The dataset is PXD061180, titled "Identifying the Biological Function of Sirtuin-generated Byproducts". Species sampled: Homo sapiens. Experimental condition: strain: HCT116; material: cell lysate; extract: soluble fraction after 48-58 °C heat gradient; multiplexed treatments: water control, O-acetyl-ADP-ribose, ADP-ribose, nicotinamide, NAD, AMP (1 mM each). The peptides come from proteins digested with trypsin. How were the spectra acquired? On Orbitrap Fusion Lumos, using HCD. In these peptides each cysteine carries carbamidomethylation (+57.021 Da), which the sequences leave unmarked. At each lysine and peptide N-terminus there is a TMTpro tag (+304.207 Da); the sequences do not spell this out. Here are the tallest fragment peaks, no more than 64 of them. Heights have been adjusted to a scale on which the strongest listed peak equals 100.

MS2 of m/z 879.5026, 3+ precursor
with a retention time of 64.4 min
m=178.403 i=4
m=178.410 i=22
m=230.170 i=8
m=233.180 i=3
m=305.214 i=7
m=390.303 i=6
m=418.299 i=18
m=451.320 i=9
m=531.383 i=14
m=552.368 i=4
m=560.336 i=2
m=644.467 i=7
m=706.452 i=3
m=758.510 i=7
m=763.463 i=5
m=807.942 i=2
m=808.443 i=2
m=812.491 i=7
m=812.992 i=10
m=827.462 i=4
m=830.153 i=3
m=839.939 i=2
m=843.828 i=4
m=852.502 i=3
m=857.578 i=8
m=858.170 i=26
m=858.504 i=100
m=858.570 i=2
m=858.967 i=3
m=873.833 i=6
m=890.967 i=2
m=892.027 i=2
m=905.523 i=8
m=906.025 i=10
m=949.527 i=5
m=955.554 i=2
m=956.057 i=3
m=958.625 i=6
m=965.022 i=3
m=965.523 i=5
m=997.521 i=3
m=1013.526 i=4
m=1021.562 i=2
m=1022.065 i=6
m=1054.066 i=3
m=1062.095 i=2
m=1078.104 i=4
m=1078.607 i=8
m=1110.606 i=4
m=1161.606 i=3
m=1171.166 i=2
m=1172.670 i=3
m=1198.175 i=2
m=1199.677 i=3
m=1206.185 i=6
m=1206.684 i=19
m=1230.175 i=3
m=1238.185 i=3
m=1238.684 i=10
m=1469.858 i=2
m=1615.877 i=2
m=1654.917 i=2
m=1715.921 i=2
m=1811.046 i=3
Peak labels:
305.214: tag ion
390.303: a1
418.299: b1
451.320: y1
531.383: b2
552.368: y2
644.467: b3
706.452: b10^2
758.510: b4
763.463: y4-CH4SO
807.942: y12-CH4SO^2
808.443: y12-CH4SO^2 isotope
812.491: b12^2
812.992: b12^2 isotope
827.462: y4
839.939: y12^2
857.578: b5
858.170: prec-CH4SO^3
873.833: prec-NH3^3
905.523: b14^2
906.025: b14^2 isotope
949.527: y6-CH4SO
958.625: b6
1013.526: y6
1161.606: y8-CH4SO
1715.921: y13-CH4SO
Sequence: LLLNVTPTVRPDADQM[+15.9949]TK
Probability: 99%
Close rivals: none close
Modifications: oxidation on M16 | Molecular formula: C103[13C]14H200N26[15N]4O35S | Share of listed intensity explained: 41% | Bond coverage: 11 of 17 | Protein: SCY1-like protein 2 (SCYL2, Q6P3W7) | Residues: 306-323 | Species: Homo sapiens | Neutral mass: 2635.486 Da | Order not fixed by the main ion series: P7-R10, P11-D12, A13-D14, Q15-M16